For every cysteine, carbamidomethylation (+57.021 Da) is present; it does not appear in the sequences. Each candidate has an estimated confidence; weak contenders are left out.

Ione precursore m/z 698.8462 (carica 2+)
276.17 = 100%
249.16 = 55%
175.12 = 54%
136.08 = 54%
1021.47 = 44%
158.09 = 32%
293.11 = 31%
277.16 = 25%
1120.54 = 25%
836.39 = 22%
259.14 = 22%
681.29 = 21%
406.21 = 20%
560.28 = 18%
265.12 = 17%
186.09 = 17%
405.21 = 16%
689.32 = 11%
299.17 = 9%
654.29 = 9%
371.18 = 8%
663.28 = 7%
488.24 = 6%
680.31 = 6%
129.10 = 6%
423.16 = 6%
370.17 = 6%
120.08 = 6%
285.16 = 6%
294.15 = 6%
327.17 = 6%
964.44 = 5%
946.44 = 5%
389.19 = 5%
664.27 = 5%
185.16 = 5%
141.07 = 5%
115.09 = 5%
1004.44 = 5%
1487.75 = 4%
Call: YLVGQFEGQAER [99%]
Mods: none
Calculated mass: 1395.6783 Da
Mass error: -0.3 ppm
Intensity explained: 54%
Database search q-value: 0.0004
Measured neutral mass: 1395.678 Da
Residues whose order the peaks leave open: Y1-L2, G8-E11
Labelled peaks: 175.12: y1; 560.28: y5; 689.32: y6; 836.39: y7; 964.44: y8; 1021.47: y9; 1120.54: y10; 277.16: b2; 158.09: y1-NH3; 946.44: y8-H2O; 1004.44: y9-NH3; 249.16: a2; 186.09: int GQ; 285.16: int VGQ; 120.08: immonium F; 136.08: immonium Y

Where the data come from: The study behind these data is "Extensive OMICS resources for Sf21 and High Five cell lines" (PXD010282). Species listed for the study: Spodoptera frugiperda and Trichoplusia ni. Experimental condition: strain: Sf21; material: cells; extract: tryptic peptides, high pH reversed-phase prefractionated; method: MaxQuant Andromeda peak list, HCD FTMS. The proteins underwent trypsin digestion. Processing: isotope clusters collapsed and converted to charge 1; other peaks left as measured.